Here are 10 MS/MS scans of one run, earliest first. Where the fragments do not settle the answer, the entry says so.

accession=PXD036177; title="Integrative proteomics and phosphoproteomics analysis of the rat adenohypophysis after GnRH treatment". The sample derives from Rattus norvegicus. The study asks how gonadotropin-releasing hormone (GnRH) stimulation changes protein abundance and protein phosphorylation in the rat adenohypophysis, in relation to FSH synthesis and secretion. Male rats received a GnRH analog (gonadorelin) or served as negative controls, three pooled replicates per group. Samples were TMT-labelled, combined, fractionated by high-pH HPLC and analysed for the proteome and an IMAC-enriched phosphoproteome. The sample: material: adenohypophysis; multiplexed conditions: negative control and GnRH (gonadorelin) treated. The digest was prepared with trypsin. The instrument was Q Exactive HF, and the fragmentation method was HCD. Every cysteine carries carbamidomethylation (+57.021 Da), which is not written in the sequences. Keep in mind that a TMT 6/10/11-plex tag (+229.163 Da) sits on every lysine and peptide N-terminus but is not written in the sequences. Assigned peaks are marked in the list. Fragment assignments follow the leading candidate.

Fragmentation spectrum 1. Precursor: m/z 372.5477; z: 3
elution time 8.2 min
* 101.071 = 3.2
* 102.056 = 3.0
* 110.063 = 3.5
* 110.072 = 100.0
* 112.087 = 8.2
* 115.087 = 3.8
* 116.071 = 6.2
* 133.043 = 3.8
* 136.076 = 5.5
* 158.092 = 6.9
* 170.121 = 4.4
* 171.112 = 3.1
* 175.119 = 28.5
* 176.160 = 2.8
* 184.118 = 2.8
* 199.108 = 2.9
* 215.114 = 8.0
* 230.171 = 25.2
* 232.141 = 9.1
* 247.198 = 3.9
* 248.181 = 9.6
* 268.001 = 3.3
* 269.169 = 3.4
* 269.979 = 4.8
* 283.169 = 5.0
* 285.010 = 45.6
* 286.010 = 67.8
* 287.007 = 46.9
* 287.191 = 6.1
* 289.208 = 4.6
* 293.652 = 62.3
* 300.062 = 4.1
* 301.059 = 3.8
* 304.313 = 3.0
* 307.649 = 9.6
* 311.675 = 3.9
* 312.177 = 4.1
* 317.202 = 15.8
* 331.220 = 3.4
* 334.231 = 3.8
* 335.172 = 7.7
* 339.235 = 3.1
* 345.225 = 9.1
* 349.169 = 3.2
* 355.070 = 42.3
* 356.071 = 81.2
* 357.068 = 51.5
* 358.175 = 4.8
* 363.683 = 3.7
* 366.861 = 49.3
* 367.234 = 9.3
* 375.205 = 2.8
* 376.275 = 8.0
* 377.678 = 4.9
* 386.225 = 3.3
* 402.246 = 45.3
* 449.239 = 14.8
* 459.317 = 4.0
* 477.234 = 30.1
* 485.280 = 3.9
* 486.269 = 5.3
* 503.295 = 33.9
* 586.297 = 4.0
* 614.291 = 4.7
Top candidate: unidentified
Neutral mass: 1114.621 Da

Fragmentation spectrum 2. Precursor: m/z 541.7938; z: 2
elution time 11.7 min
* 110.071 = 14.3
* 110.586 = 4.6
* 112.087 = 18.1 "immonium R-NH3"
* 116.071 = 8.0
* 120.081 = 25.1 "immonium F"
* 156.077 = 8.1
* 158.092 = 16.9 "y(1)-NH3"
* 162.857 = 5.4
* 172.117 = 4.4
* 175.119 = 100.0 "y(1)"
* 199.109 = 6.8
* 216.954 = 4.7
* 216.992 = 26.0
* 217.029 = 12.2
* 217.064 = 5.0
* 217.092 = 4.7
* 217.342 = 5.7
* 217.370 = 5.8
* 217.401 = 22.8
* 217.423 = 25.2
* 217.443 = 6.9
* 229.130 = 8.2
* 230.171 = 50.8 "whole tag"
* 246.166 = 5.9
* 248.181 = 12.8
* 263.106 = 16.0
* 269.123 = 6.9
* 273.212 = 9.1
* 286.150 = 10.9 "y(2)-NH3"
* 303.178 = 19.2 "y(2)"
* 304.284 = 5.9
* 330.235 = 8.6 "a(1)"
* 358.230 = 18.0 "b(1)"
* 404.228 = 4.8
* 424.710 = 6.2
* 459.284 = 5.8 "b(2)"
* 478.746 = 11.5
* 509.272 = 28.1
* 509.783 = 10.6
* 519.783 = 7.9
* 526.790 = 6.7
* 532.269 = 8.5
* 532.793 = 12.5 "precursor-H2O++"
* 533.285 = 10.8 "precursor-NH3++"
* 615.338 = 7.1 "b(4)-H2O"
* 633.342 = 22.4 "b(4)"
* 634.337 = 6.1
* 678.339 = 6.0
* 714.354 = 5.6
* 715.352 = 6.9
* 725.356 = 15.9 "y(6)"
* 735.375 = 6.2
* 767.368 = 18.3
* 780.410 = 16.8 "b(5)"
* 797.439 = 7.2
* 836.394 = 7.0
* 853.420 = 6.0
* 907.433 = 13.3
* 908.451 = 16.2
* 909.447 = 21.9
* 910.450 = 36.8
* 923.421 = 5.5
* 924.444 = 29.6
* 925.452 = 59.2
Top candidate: QTSSFQR 0.60
Neutral mass: 1081.573 Da

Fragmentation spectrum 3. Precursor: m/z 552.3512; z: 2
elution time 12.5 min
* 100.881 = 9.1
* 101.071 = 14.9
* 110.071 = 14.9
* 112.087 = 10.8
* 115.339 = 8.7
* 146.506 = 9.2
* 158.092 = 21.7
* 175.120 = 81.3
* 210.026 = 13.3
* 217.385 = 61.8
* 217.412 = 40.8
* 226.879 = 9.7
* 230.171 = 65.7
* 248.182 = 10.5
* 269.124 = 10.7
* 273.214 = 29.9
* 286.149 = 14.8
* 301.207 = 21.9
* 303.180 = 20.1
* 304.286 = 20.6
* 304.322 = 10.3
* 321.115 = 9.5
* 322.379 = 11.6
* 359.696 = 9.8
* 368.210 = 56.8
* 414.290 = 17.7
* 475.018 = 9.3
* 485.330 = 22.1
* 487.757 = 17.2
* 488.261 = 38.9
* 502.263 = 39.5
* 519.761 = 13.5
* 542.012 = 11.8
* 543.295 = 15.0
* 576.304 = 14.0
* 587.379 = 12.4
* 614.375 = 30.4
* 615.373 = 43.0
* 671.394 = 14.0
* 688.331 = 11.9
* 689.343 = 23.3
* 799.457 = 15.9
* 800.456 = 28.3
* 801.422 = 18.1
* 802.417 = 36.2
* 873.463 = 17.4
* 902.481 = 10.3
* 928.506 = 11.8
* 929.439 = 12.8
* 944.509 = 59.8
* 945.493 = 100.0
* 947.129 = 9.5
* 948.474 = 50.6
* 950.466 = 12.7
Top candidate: none found
Neutral mass: 1102.688 Da

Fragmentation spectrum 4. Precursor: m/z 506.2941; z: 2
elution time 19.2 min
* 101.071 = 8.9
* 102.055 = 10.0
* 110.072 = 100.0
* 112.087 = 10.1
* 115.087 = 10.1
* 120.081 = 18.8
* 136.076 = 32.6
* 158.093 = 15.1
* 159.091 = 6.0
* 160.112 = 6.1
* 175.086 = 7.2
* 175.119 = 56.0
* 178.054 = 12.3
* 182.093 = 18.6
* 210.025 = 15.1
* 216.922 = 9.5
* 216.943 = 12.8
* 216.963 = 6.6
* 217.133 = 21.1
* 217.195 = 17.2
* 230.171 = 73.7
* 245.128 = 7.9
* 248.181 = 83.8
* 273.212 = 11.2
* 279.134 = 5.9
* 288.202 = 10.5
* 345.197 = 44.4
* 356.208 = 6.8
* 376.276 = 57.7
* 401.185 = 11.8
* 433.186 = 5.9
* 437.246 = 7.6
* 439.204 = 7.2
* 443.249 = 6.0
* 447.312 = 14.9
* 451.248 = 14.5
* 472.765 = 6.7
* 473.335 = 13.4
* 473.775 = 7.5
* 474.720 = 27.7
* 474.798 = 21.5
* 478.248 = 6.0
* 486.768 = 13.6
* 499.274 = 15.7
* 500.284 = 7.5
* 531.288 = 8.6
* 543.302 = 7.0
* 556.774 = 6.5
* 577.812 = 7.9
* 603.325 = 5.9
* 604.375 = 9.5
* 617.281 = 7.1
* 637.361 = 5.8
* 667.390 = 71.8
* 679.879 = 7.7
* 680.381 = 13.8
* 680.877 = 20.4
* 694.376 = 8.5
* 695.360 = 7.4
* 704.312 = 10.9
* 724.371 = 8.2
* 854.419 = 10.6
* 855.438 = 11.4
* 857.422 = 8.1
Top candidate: not identified
Neutral mass: 1010.574 Da

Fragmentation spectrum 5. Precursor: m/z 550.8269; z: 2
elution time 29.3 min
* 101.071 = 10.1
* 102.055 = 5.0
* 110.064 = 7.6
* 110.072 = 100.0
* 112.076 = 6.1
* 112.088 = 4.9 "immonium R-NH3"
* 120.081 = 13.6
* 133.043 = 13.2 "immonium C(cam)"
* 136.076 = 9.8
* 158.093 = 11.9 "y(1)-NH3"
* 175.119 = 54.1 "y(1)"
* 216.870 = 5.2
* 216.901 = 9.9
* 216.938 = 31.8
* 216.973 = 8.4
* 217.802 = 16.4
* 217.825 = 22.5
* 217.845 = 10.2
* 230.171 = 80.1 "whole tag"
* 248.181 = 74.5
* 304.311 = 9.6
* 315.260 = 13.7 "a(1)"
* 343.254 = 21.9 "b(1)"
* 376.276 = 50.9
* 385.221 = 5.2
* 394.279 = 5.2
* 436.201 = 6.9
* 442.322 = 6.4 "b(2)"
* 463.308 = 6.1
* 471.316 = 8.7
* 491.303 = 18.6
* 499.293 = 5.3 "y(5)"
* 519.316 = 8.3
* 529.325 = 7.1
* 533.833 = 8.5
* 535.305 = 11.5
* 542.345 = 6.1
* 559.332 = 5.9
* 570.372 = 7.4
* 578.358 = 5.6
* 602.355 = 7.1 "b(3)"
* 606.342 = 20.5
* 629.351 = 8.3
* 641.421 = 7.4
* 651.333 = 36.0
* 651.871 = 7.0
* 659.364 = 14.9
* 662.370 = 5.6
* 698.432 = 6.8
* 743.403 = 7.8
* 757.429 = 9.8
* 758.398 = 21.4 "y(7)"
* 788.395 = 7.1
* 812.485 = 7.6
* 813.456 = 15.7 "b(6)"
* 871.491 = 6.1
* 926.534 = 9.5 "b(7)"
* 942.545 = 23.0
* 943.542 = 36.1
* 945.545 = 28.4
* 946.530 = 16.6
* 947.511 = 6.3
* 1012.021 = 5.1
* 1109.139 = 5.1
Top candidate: IVCGPGLR 0.75
Neutral mass: 1099.639 Da

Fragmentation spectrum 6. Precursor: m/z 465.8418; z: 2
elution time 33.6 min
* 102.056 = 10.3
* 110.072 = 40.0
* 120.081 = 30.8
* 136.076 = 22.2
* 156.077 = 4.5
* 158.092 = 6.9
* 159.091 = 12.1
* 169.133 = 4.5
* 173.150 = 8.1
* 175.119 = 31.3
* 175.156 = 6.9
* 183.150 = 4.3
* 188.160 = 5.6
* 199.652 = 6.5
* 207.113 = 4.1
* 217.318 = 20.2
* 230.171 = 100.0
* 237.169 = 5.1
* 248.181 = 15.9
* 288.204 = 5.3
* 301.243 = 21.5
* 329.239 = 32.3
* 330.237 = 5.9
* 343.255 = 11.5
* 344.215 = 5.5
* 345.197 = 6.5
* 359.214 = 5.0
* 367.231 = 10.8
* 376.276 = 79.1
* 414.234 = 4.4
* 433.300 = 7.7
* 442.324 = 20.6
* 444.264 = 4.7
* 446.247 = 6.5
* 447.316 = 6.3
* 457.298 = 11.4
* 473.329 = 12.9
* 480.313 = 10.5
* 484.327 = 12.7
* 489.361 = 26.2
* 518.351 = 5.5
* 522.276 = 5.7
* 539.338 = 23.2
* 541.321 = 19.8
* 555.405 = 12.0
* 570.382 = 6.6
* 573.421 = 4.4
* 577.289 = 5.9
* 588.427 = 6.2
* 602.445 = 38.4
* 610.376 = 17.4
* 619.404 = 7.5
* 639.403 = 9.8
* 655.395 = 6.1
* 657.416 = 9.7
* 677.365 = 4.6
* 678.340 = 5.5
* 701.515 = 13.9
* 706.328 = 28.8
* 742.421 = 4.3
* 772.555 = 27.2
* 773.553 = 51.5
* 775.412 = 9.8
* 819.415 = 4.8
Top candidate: unknown
Neutral mass: 929.669 Da

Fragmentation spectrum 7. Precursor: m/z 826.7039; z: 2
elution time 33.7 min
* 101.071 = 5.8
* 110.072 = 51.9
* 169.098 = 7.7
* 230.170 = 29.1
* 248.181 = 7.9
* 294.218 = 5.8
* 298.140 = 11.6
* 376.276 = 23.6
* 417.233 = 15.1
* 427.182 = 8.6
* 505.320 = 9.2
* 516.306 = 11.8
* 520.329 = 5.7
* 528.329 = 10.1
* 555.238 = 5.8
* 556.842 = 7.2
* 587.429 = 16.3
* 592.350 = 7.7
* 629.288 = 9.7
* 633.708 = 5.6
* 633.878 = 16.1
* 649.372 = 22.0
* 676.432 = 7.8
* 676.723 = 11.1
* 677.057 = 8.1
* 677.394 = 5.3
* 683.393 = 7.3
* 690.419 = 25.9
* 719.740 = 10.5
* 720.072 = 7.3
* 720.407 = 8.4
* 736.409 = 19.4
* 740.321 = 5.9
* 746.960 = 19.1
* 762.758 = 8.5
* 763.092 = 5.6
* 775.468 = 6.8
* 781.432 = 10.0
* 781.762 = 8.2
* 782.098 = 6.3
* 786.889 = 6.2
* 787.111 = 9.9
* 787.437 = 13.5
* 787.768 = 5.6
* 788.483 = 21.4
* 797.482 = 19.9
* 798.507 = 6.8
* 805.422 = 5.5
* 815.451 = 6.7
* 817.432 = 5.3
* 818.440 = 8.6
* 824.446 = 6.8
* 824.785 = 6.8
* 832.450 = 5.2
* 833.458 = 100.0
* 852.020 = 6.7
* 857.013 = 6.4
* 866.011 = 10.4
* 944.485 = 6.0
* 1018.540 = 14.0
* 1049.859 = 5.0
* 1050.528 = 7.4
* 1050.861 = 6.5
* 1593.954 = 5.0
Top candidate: no peptide assigned
Neutral mass: 1651.393 Da

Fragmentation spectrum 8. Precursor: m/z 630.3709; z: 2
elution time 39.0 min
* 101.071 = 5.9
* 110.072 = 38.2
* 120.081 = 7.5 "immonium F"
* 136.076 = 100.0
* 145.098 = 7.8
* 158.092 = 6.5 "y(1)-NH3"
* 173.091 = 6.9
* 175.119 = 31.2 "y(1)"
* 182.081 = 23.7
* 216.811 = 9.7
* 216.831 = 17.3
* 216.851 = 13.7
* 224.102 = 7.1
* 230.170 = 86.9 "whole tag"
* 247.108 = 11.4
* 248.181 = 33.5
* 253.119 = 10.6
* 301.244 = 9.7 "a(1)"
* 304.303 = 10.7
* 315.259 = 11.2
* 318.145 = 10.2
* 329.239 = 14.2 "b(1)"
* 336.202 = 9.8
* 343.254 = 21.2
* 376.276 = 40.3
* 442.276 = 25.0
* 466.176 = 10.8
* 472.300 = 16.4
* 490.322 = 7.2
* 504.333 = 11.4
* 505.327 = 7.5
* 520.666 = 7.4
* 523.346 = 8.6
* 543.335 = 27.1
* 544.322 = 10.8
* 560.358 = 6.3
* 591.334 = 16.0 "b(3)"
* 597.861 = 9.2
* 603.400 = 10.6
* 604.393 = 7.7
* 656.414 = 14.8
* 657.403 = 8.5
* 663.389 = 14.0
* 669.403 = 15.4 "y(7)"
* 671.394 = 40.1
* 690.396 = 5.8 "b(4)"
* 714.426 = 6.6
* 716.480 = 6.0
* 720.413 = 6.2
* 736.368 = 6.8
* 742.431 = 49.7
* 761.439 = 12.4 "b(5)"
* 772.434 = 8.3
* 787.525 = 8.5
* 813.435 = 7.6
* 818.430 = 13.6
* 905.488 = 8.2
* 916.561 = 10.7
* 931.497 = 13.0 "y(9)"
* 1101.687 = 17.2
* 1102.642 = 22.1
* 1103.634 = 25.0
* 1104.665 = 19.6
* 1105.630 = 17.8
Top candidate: VFDVAPAGVR 0.70
Neutral mass: 1258.727 Da

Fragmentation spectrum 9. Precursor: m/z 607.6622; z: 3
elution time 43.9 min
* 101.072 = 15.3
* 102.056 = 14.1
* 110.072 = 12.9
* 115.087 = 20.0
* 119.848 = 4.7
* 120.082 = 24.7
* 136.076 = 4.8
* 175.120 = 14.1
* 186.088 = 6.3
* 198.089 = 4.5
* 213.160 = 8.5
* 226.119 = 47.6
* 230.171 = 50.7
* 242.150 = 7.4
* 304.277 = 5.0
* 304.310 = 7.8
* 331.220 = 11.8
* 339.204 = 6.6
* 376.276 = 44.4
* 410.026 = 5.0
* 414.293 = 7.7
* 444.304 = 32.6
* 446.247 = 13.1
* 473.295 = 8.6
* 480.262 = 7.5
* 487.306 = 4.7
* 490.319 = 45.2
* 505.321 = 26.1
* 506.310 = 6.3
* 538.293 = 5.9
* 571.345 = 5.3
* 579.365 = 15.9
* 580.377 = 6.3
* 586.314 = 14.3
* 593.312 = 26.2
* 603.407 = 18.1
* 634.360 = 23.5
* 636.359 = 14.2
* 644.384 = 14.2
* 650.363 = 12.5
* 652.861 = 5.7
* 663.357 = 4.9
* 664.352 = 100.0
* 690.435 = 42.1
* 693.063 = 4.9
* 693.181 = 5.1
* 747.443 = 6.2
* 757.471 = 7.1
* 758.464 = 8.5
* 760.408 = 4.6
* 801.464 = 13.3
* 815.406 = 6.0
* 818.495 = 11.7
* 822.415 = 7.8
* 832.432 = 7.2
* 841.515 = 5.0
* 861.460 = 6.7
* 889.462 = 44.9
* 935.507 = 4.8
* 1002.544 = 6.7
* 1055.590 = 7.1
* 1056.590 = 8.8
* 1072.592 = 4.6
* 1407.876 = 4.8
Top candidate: no reliable match
Neutral mass: 1819.965 Da
Some peaks fit a peptide that may have been co-isolated: TDFAPQLQSLNK, 3+, precursor 607.35. Ions: y(1) (376.28), b(2) (446.25), y(2) (490.32), b(3) (593.31), y(3) (603.41), b(4) (664.35), y(4) (690.44), y(5) (818.50), b(6) (889.46), b(7) (1002.54)

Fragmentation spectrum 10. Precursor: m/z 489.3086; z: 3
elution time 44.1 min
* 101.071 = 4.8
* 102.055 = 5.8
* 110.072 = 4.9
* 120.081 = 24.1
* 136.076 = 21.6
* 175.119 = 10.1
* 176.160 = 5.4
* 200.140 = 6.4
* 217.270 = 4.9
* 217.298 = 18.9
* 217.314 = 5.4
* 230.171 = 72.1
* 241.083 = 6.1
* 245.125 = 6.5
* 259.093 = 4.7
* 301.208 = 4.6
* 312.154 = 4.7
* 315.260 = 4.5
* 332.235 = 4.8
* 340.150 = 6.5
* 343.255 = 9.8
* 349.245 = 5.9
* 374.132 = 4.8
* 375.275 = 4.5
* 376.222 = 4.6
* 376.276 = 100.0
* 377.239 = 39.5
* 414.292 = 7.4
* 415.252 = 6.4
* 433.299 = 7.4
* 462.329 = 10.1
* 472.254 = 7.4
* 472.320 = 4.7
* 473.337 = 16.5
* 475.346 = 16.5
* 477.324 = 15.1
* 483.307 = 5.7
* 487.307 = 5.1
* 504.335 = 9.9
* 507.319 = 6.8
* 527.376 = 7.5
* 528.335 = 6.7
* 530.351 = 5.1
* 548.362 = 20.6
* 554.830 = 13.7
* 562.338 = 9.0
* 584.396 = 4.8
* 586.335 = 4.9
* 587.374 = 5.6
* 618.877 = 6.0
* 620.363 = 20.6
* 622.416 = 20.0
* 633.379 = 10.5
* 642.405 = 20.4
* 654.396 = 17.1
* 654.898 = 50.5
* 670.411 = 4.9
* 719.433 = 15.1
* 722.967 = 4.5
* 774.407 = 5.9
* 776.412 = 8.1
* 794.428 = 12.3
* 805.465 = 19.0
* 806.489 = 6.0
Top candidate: unidentified
Neutral mass: 1464.904 Da